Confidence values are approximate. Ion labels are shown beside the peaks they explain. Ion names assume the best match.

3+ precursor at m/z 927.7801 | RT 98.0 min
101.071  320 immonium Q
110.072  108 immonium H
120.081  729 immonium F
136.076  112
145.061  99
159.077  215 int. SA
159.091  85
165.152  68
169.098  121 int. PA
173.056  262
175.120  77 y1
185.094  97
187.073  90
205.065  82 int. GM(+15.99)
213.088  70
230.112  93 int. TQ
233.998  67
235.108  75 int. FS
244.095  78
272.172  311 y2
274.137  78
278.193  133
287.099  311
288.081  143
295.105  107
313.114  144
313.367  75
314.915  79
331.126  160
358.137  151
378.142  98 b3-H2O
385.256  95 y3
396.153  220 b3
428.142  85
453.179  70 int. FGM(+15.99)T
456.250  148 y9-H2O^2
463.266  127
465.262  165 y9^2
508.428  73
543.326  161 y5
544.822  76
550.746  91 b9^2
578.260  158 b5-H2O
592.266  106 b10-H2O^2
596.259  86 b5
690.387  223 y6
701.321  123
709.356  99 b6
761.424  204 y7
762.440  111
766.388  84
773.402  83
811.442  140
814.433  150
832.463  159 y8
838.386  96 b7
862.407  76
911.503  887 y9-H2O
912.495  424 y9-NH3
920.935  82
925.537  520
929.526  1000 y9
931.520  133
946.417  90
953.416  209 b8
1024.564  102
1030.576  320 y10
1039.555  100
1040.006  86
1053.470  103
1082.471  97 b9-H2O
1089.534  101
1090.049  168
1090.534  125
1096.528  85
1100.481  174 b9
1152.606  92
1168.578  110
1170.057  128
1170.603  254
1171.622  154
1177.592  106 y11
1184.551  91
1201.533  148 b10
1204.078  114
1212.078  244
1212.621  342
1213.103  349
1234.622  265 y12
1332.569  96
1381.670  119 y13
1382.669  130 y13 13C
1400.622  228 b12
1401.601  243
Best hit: EEHLSIEDFTQAFGM(+15.99)TPAAFSALPR (0.99)
Modified residues: oxidation on M15
Chemical formula: C124H185N31O40S
Theoretical neutral mass: 2780.3116 Da
Precursor error: +2.5 ppm
Intensity explained: 53%
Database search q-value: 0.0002
Organism: Homo sapiens
Residues whose order the peaks leave open: E1-H3, L4-S5, Q11-A12, S21-A22

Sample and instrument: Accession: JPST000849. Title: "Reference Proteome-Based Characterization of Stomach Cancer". In terms of species, the sample is from Homo sapiens. Gastric cancer cell lysates mixed with a heavy SILAC-labelled reference proteome, digested, peptides fractionated, and fractions analysed by LC-MS/MS on a Q Exactive. Conditions of this sample: strain: SNU-16; material: cells; health: stomach cancer; fraction: fraction 6. Cleavage enzyme: trypsin. Fragment spectra were generated by HCD and measured on Q Exactive.